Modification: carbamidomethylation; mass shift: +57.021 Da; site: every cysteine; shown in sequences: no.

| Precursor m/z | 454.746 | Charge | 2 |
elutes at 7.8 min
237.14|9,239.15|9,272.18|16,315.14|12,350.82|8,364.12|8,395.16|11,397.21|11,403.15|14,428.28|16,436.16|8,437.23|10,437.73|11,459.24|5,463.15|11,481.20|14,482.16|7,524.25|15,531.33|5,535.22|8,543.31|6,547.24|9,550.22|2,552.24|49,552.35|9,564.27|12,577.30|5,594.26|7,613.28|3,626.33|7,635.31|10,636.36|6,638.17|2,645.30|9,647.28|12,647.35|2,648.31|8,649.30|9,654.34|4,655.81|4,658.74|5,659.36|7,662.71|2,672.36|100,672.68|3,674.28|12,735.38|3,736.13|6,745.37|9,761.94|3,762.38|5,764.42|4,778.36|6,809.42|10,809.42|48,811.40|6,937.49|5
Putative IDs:
  VHEDAPLK: 0.80
  VHEDAPIK: 0.20
The I/L forms fit the peaks equally well.
Annotation, assuming the first: 672.36 = y(6), 552.24 = b(5), 428.28 = y(4), 524.25 = a(5), 481.20 = b(4), 809.42 = y(7), 649.30 = b(6), 237.14 = b(2), 543.31 = y(5), 762.38 = b(7), 654.34 = y(6)-H2O

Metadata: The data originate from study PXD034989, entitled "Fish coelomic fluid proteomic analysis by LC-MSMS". Sample conditions: organism: Oncorhynchus mykiss. Enzymatic digestion was performed using trypsin. Mass spectrometer used: timsTOF Pro.